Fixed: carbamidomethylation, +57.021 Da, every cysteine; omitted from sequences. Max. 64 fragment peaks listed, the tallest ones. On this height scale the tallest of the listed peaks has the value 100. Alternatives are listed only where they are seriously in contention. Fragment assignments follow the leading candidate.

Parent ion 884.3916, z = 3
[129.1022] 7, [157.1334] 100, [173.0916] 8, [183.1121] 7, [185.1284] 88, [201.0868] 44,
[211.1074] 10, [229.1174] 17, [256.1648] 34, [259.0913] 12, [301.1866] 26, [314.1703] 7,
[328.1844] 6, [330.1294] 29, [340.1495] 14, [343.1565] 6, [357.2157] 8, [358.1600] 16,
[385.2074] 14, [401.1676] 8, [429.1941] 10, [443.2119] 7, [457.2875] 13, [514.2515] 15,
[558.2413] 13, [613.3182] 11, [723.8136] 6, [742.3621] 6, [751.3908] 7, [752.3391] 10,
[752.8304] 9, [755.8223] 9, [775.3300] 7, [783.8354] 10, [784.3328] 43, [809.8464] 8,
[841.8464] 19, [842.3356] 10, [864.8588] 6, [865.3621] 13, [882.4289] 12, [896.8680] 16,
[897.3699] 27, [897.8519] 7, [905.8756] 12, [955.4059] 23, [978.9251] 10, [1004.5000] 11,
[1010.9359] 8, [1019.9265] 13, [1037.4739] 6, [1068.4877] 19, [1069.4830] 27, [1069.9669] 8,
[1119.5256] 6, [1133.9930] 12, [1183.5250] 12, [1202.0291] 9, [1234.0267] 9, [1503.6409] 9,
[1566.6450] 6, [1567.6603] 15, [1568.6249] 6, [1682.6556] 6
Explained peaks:
y3 +PGK	301.19
y4 +R	457.29
y6 +FM[+15.9949]	751.39
y7 +M	882.43
y9 +GE	1068.49
y10 +D	1183.53
y13²⁺ +PN[+0.9840]D	755.82
y14 +G	1567.66
y14²⁺	784.33
y15 +D	1682.66
y15²⁺	841.85
y16²⁺ +Q	905.88
y17²⁺ +V	955.41
y18²⁺ +E	1019.93
y20²⁺ +EV	1133.99
y22²⁺ +AE	1234.03
b2 +AL	185.13
b3 +A	256.16
b4 +E	385.21
b5 +E	514.25
b6 +V	613.32
b7 +E	742.36
y1-H2O	129.10
y9-CH4SO	1004.50
y10-CH4SO	1119.53
y14-H2O²⁺	775.33
y15-CH4SO²⁺	809.85
y16-H2O²⁺	896.87
y16-NH3²⁺	897.37
y18-H2O²⁺	1010.94
y22-CH4SO²⁺	1202.03
b15-NH3	1566.65
a2	157.13
a4	357.22
internal AE-CO	173.09
internal AE	201.09
internal EV-H2O	211.11
internal EV	229.12
internal EE	259.09
internal LAE	314.17
internal VEV	328.18
internal AEE	330.13
internal EEV-H2O	340.15
internal EEV	358.16
internal LAEE	443.21
Top hit: ALAEEVEVQDGPN[+0.9840]DDGEMFM[+15.9949]RPGK, highly likely, 90%
Elemental formula: C110H171N29O43S2 | Calculated mass: 2650.1527 Da | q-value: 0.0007 | Protein match: Cytochrome c1, heme protein, mitochondrial (Cyc1, Q9D0M3) | Protein positions: 147-170 | Organism: Mus musculus | Precursor neutral mass: 2650.153 Da | Residues whose order the peaks leave open: A1-L2, P12-D14, G16-E17, F19-M20, P22-K24

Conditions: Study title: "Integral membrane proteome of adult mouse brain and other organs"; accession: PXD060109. The sample material stems from Mus musculus. Recorded for this sample: genotype: wild type; material: heart; extract: integral membrane fraction (carbonate-extracted); time: adult. Protease for the digest: trypsin.